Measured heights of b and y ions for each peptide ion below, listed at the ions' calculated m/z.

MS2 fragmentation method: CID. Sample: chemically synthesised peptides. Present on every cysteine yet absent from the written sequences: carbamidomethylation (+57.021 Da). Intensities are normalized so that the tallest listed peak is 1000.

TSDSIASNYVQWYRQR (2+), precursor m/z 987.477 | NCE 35
-----
[599.81, 10] = y8^2+,
[656.83, 10] = y9^2+,
[700.35, 20] = y10^2+,
[735.87, 30] = y11^2+,
[792.41, 40] = y12^2+,
[835.92, 1000] = y13^2+,
[893.44, 50] = y14^2+,
[936.48, 20] = y6,
[939.41, 10] = b9,
[1671.78, 10] = b14,
[1799.83, 20] = b15
-----

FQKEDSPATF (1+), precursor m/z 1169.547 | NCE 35
-----
[404.23, 30] = b3,
[435.22, 70] = y4,
[522.26, 90] = y5,
[533.27, 290] = b4,
[648.30, 440] = b5,
[735.33, 1000] = b6,
[766.33, 60] = y7,
[832.38, 80] = b7,
[894.42, 820] = y8,
[903.42, 340] = b8,
[1004.47, 990] = b9,
[1022.48, 110] = y9
-----

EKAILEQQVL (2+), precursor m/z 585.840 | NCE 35
-----
[231.17, 30] = y2,
[258.14, 60] = b2,
[329.18, 20] = b3,
[342.70, 280] = b6^2+,
[359.23, 50] = y3,
[406.73, 20] = b7^2+,
[442.27, 110] = b4,
[470.76, 80] = b8^2+,
[487.29, 130] = y4,
[520.29, 1000] = b9^2+,
[521.32, 140] = y9^2+,
[555.35, 150] = b5,
[616.33, 100] = y5,
[684.39, 130] = b6,
[729.41, 160] = y6,
[812.45, 40] = b7,
[842.50, 20] = y7,
[913.54, 100] = y8,
[940.51, 80] = b8,
[1039.58, 30] = b9
-----

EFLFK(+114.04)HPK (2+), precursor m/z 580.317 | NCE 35
-----
[244.17, 580] = y2,
[277.12, 300] = b2,
[381.22, 490] = y3,
[385.72, 340] = y5^2+,
[390.20, 260] = b3,
[442.26, 900] = y6^2+,
[458.74, 50] = b6^2+,
[507.26, 60] = b7^2+,
[515.80, 470] = y7^2+,
[537.27, 120] = b4,
[623.36, 900] = y4,
[770.43, 1000] = y5,
[779.41, 160] = b5,
[883.51, 390] = y6,
[916.47, 390] = b6,
[1013.52, 70] = b7,
[1030.58, 20] = y7
-----

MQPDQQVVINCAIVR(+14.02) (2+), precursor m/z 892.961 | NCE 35
-----
[357.16, 20] = b3,
[472.19, 20] = b4,
[600.24, 10] = b5,
[632.35, 40] = y5,
[728.30, 30] = b6,
[746.40, 170] = y6,
[763.41, 1000] = y13^2+,
[827.37, 100] = b7,
[859.48, 160] = y7,
[926.44, 60] = b8,
[958.55, 180] = y8,
[1039.52, 50] = b9,
[1057.62, 80] = y9,
[1153.57, 20] = b10,
[1185.68, 50] = y10,
[1313.74, 30] = y11,
[1384.63, 20] = b12,
[1428.76, 30] = y12,
[1497.72, 20] = b13,
[1525.82, 90] = y13,
[1596.79, 30] = b14
-----

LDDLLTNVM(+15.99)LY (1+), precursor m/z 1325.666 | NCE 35
-----
[442.20, 50] = y3,
[457.23, 40] = b4,
[541.27, 60] = y4,
[570.31, 40] = b5,
[655.31, 130] = y5,
[671.36, 70] = b6,
[756.36, 350] = y6,
[785.40, 150] = b7,
[869.44, 110] = y7,
[884.47, 680] = b8,
[982.53, 60] = y8,
[1031.51, 450] = b9,
[1097.55, 30] = y9,
[1144.59, 1000] = b10
-----

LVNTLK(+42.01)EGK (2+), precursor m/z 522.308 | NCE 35
-----
[204.13, 50] = y2,
[213.16, 250] = b2,
[252.14, 30] = y4^2+,
[327.20, 70] = b3,
[333.18, 80] = y3,
[416.23, 120] = y7^2+,
[420.74, 10] = b7^2+,
[428.25, 60] = b4,
[465.77, 70] = y8^2+,
[503.28, 270] = y4,
[541.33, 70] = b5,
[616.37, 100] = y5,
[711.44, 70] = b6,
[717.41, 200] = y6,
[831.46, 1000] = y7,
[840.48, 40] = b7,
[897.50, 70] = b8,
[930.53, 30] = y8
-----

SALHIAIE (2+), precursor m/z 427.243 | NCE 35
-----
[148.06, 350] = y1,
[159.08, 30] = b2,
[261.14, 190] = y2,
[261.66, 20] = b5^2+,
[332.18, 10] = y3,
[353.72, 110] = b7^2+,
[383.73, 20] = y7^2+,
[409.22, 480] = b4,
[445.27, 20] = y4,
[522.30, 40] = b5,
[582.32, 20] = y5,
[593.34, 320] = b6,
[695.41, 90] = y6,
[706.42, 1000] = b7
-----